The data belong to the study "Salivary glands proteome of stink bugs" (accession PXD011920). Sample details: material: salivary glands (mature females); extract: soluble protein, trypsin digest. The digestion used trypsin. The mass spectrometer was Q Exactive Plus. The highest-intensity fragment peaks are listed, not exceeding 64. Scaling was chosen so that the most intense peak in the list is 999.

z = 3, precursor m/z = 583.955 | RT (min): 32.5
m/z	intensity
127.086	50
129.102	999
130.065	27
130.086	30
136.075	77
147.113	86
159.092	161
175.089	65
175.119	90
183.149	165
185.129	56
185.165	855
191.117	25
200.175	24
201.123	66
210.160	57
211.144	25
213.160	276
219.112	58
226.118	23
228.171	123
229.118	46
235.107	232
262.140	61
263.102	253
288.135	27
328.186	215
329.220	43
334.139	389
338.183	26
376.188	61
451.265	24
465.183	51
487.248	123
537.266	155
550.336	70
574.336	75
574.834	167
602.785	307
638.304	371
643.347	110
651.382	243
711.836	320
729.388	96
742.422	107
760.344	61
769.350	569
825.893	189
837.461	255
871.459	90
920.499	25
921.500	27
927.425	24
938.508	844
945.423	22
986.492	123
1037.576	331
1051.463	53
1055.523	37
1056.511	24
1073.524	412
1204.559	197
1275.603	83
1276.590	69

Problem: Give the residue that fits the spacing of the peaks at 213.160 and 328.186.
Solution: The separation is 115.026, consistent with aspartate (D) at residue mass 115.027.

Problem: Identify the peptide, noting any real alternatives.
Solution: VLDFAMSDEVRPQDK - 99%

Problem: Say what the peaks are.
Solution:
mz,ion
147.11,y1
262.14,y2
487.25,y4
643.35,y5
742.42,y6
871.46,y7
986.49,y8
1073.52,y9
537.27,y9++
1204.56,y10
602.79,y10++
1275.60,y11
638.30,y11++
711.84,y12++
769.35,y13++
825.89,y14++
213.16,b2
328.19,b3
129.10,y1-H2O
130.09,y1-NH3
760.34,y13-H2O++
185.17,a2
191.12,int(FA-CO)
201.12,int(LD-CO)
219.11,int(FA)
226.12,int(PQ)
229.12,int(LD)
235.11,int(DF-CO)
263.10,int(DF)
334.14,int(DFA)
376.19,int(LDF)
465.18,int(DFAM)
Probably mixed in: KVTWTVLYR [z=2] - y1 175.12, b2 228.17, b3 329.22, y2 338.18, y3 451.27, y4 550.34, y5 651.38, y6 837.46, y7 938.51, y8 1037.58